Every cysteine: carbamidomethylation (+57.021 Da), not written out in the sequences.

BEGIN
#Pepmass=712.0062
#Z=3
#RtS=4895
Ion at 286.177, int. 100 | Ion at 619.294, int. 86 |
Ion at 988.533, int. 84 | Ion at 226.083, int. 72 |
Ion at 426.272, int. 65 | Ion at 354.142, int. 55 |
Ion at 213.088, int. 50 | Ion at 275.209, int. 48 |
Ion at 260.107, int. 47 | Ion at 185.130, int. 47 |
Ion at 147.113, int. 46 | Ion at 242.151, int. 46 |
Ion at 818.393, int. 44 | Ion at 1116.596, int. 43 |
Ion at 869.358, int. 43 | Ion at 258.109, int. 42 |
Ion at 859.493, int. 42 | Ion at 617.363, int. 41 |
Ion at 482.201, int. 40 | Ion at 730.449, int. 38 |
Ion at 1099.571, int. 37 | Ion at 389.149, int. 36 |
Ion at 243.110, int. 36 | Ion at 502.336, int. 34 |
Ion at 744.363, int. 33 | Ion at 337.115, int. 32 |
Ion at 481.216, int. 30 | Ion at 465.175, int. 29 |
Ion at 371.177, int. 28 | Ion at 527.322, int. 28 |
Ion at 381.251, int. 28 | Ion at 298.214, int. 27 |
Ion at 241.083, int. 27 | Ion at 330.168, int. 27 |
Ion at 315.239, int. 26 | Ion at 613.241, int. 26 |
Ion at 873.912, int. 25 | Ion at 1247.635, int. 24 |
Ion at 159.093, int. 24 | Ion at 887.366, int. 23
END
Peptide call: QNQQMQEMQEELDQVKK
Est. probability: 0.99
Could also be: none in contention
Modifications: none
Molecular formula: C86H144N26O33S2
Calculated monoisotopic mass: 2132.9831 Da
Bond coverage: 11 of 16
Protein: Myosin motor domain-containing protein (NEMVEDRAFT_v1g60683, A7RUF8)
Protein positions: 478-494
Protein's organism: Nematostella vectensis
Neutral mass: 2132.997 Da
Ion assignments:
- 147.11: y1+
- 226.08: b2-NH3+
- 243.11: b2+
- 258.11: int. QE
- 260.11: int. QM
- 275.21: y2+
- 354.14: b3-NH3+
- 389.15: int. MQE
- 481.22: b4-H2O+
- 482.20: b4-NH3+
- 502.34: y4+
- 613.24: b5-NH3+
- 617.36: y5+
- 730.45: y6+
- 744.36: y12-NH3++
- 818.39: y13++
- 859.49: y7+
- 869.36: b7-H2O+
- 873.91: y14-NH3++
- 887.37: b7+
- 988.53: y8+
- 1099.57: y9-NH3+
- 1116.60: y9+
- 1247.64: y10+

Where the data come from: The sample derives from Nematostella vectensis. The protease used was trypsin. Precursors were fragmented using HCD; instrument: Q Exactive.